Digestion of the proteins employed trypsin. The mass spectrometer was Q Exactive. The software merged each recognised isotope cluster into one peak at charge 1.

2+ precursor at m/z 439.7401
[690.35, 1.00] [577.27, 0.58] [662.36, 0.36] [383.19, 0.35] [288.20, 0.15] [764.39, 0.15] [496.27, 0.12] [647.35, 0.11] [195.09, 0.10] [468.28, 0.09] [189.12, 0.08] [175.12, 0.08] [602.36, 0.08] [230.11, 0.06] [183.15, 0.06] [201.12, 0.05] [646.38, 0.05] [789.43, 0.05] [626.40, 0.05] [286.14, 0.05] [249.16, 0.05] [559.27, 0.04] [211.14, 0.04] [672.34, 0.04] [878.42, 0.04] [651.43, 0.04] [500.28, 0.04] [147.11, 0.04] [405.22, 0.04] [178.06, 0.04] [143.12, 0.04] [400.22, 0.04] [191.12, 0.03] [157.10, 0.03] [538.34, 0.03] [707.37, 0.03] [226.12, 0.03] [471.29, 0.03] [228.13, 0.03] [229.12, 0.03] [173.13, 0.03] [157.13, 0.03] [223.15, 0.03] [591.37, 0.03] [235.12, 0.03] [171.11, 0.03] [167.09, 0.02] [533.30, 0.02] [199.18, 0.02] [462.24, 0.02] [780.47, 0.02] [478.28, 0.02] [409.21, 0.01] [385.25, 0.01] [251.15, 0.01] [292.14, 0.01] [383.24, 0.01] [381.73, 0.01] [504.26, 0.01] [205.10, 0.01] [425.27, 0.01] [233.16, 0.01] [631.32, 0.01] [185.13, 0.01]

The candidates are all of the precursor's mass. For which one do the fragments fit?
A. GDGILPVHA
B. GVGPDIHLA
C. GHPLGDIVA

Candidate C. Count of matched b and y ions: 1 for A, 2 for B and 8 for C.

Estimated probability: 99%
Interpreted peaks:
167.09 → a(2)
171.11 → y(2)-H2O
183.15 → internal PL-CO
189.12 → y(2)
195.09 → b(2)
201.12 → internal DI-CO
211.14 → internal PL
229.12 → internal DI
235.12 → internal HP
286.14 → internal LGD
292.14 → b(3)
383.19 → internal PLGD
405.22 → b(4)
462.24 → b(5)
496.27 → internal PLGDI
577.27 → b(6)
662.36 → a(7)
672.34 → b(7)-H2O
690.35 → b(7)
789.43 → b(8)